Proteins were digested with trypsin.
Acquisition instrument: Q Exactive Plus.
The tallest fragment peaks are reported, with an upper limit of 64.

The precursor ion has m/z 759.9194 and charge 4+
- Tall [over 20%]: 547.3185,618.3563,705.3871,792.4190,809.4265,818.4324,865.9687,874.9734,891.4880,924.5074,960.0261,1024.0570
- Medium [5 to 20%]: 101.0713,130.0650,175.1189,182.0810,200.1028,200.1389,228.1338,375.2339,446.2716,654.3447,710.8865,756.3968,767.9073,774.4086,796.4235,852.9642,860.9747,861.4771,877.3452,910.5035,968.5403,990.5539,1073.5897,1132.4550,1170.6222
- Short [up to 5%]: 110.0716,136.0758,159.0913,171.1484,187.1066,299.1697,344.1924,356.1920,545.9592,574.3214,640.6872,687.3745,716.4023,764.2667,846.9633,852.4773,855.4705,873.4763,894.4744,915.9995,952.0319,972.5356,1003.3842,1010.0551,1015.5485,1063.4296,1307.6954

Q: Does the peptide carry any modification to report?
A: None to report.

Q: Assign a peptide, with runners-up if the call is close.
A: NLQIGRPDYIHLNTLVAQVVSSATASLR 0.99

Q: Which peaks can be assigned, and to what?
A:
ion	m/z
y1	175.1189
y3	375.2339
y4	446.2716
y5	547.3185
y6	618.3563
y7	705.3871
y8	792.4190
y9	891.4880
y10	990.5539
b2	228.1338
b3	356.1920
b8	894.4744
b10	1170.6222
b11²⁺	654.3447
b12²⁺	710.8865
b13²⁺	767.9073
b14²⁺	818.4324
b14³⁺	545.9592
b15²⁺	874.9734
b16²⁺	924.5074
b17²⁺	960.0261
b18²⁺	1024.0570
b19²⁺	1073.5897
y7-H2O	687.3745
y7-H2O²⁺	344.1924
y8-H2O	774.4086
y9-H2O	873.4763
y10-H2O	972.5356
b14-H2O²⁺	809.4265
b15-H2O²⁺	865.9687
b16-NH3²⁺	915.9995
b18-NH3²⁺	1015.5485
a2	200.1389
internal VS	187.1066
internal AQ	200.1028
internal QIG	299.1697
immonium Q	101.0713
immonium H	110.0716
immonium Y	136.0758

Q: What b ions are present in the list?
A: b2, b3, b8, b10, b11, b12, b13, b14, b15, b16, b17, b18 and b19.

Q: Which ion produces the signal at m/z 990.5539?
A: The ion at m/z 990.5539 is y10, corresponding to the last 10 residues (VVSSATASLR), charge 1+.

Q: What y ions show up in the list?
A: y1, y3, y4, y5, y6, y7, y8, y9 and y10.

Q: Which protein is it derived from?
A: Tubulin alpha chain (AaeL_AAEL004172, Q0IFT7), residues 221 to 248 (other genes whose proteins hold it: 1).